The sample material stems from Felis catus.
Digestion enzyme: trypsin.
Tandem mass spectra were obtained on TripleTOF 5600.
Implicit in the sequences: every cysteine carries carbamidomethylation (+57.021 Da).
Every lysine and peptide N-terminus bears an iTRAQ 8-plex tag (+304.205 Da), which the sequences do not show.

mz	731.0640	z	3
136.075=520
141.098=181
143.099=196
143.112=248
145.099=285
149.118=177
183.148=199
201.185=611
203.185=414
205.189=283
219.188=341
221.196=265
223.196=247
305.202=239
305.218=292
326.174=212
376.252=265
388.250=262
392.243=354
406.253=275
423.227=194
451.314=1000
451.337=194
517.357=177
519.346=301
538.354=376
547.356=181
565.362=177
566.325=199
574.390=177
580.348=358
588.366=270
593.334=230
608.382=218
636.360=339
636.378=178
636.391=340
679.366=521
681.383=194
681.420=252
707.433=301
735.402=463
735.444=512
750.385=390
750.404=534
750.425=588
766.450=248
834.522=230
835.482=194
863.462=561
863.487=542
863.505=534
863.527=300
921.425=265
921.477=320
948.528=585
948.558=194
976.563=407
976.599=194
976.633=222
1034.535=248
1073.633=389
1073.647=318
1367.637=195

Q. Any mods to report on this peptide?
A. No, nothing to report.

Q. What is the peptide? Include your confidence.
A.
1) TICAILENYQTEK	0.99

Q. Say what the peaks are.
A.
y1 +K	451.31
y2 +E	580.35
y3 +T	681.42
b1 +T	406.25
b2 +I	519.35
b3 +C	679.37
b4 +A	750.40
b5 +I	863.51
b6 +L	976.56
immonium Y	136.08

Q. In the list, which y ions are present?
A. y1, y2 and y3.